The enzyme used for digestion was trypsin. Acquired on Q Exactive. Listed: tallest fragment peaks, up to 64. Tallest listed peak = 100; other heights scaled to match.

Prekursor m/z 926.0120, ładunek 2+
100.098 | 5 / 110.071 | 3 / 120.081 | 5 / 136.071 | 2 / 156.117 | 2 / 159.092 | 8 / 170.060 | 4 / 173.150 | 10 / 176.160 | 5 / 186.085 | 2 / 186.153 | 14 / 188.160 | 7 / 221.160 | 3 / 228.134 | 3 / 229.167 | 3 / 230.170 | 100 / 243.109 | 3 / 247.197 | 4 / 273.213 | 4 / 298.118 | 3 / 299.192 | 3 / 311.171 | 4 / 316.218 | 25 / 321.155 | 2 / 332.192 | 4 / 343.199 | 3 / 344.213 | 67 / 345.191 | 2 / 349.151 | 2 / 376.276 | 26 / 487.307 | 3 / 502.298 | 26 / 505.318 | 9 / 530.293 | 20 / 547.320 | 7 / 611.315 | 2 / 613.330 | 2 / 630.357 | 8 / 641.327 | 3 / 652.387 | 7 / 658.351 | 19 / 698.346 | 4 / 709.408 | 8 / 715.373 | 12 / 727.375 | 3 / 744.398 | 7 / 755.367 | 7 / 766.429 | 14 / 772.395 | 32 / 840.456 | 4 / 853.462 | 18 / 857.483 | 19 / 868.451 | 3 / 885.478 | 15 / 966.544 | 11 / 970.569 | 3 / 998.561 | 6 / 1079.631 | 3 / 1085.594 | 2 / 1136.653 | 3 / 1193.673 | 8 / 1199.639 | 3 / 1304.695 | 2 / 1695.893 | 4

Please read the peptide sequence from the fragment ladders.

Given a precursor m/z of 926.0120 and a charge of 2+, the neutral mass equals 1850.009 Da.

y series, reading in from the C-terminus, initial value water plus a proton (19.018):
y1 376.276: +357.258 = K(+229.16)
y2 505.318: +129.042 = E
y3 652.387: +147.069 = F
y4 709.408: +57.021 = G
y5 766.429: +57.021 = G
y6 853.462: +87.033 = S
y7 966.544: +113.082 = L/I
y8 1079.631: +113.087 = L/I
y9 1136.653: +57.022 = G
y10 1193.673: +57.020 = G
Taking the last y ion from MH+ leaves 657.34 = residues left unassigned

b series, read from the N-terminus, starting from a proton (1.007):
b1 344.213: +343.206 = N with the terminal +229.16
b2 530.293: +186.080 = W
b3 658.351: +128.058 = Q
b4 715.373: +57.022 = G
b5 772.395: +57.022 = G
b6 885.478: +113.083 = L/I
b7 998.561: +113.083 = L/I
b8 1085.594: +87.033 = S
b(n) 1199.639: +114.045 = perhaps N, or G + G
Mass difference, last b ion to MH+ minus H2O: 633.37 = residues left unassigned

The match is [+229.1629]-NWQGGILSGGFEK[+229.1629] (calculated mass 1850.009 Da). The mass differences alone cannot distinguish L from I.

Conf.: 99%
Peak labels:
  120.081 immonium F
  159.092 immonium W
  228.134 internal GGI
  230.170 intact tag
  243.109 internal QGG
  316.218 a1
  344.213 b1
  349.151 internal SGGF
  376.276 y1
  487.307 y2-H2O
  502.298 a2
  505.318 y2
  530.293 b2
  630.357 a3
  641.327 b3-NH3
  652.387 y3
  658.351 b3
  698.346 b4-NH3
  709.408 y4
  715.373 b4
  744.398 a5
  755.367 b5-NH3
  766.429 y5
  772.395 b5
  853.462 y6
  857.483 a6
  868.451 b6-NH3
  885.478 b6
  966.544 y7
  970.569 a7
  998.561 b7
  1079.631 y8
  1085.594 b8
  1136.653 y9
  1193.673 y10
  1199.639 b10
  1304.695 y11-NH3